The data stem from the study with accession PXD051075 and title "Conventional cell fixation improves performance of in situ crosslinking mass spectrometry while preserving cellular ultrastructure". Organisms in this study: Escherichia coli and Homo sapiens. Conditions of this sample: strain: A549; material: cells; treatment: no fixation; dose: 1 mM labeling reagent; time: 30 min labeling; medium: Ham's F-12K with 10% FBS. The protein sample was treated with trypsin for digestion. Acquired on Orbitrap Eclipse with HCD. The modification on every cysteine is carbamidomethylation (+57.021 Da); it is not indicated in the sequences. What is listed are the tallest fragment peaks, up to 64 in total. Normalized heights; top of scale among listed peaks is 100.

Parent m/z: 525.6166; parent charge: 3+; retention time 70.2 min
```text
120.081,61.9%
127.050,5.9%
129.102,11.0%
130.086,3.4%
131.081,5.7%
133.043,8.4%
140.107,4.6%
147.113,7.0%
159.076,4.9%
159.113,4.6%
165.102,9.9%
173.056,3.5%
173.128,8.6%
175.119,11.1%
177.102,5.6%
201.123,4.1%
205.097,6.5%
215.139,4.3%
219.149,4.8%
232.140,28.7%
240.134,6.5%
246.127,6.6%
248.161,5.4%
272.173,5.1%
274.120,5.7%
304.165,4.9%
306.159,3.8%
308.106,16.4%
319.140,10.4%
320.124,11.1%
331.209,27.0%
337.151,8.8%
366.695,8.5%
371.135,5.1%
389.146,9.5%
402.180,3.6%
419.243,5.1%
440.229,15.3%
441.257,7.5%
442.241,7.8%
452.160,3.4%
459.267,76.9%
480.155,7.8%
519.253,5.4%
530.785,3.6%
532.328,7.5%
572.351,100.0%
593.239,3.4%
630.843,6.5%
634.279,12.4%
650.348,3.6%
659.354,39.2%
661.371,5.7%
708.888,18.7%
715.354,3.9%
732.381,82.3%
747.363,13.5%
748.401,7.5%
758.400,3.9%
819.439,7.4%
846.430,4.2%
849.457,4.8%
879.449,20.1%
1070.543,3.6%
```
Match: GTVGSILDRK[Propionyl]DETK (35%)
Peaks accounted for: 147.113 = y1; 248.161 = y2; 530.785 = y8^2; 630.843 = y10^2; 659.354 = y11^2; 708.888 = y12^2; 159.076 = b2; 129.102 = y1-18; 130.086 = y1-17; 650.348 = y11-18^2; 240.134 = b3-18; 131.081 = a2